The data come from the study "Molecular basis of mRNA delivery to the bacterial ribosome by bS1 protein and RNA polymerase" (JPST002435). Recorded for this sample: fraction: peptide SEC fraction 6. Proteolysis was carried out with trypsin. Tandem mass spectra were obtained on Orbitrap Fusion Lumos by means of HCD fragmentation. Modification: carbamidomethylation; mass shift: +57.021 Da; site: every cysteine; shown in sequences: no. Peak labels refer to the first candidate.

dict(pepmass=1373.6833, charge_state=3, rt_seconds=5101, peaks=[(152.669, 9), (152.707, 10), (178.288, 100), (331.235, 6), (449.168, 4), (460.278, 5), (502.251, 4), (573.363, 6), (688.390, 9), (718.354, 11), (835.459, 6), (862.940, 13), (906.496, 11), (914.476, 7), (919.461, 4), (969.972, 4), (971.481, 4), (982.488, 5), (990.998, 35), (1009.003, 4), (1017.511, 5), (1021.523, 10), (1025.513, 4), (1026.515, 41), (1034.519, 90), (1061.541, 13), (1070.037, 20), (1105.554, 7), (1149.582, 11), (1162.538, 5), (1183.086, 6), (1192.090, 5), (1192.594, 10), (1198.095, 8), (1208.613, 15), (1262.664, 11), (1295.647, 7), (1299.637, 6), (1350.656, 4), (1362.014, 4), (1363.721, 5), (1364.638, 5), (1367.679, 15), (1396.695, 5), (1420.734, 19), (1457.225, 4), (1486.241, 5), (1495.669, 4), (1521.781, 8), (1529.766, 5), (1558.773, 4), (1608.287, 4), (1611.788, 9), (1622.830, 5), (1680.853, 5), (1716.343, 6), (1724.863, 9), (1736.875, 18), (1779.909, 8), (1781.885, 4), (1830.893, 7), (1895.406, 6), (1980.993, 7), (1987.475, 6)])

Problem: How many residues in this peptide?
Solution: Peptide length = 39 residues.

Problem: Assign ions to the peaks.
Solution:
331.24 y3
449.17 b4
460.28 y4
573.36 y5
688.39 y6
718.35 b6
835.46 y7
862.94 b15^2
906.50 y8
914.48 b8
982.49 b18-NH3^2
991.00 b18^2
1017.51 b19-H2O^2
1021.52 y9
1025.51 y20-H2O^2
1026.52 b19^2
1034.52 y20^2
1061.54 b9
1070.04 y21^2
1105.55 y22^2
1149.58 y10
1183.09 b22-H2O^2
1192.09 b22^2
1192.59 b22^2 M+1
1198.10 y24^2
1208.61 b10
1262.66 y11
1295.65 b11
1299.64 b25^2
1363.72 y12
1367.68 p-H2O^3
1396.70 b12
1420.73 y13
1521.78 y14
1529.77 y30^2
1611.79 b14
1622.83 y15
1716.34 b33^2
1724.86 b15
1736.88 y17
1781.89 b16
1980.99 b18

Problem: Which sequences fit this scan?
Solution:
1. DFDAIRPVFFSTSQLGQAAPSFGGTTGTLQDAFDLEALK - secure, 99%

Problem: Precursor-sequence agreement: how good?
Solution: With a calculated m/z of 1373.6830, the error comes to +0.2 ppm.

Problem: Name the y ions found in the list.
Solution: y3, y4, y5, y6, y7, y8, y9, y10, y11, y12, y13, y14, y15, y17, y20, y21, y22, y24 and y30.

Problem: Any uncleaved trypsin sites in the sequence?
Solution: Count: 0.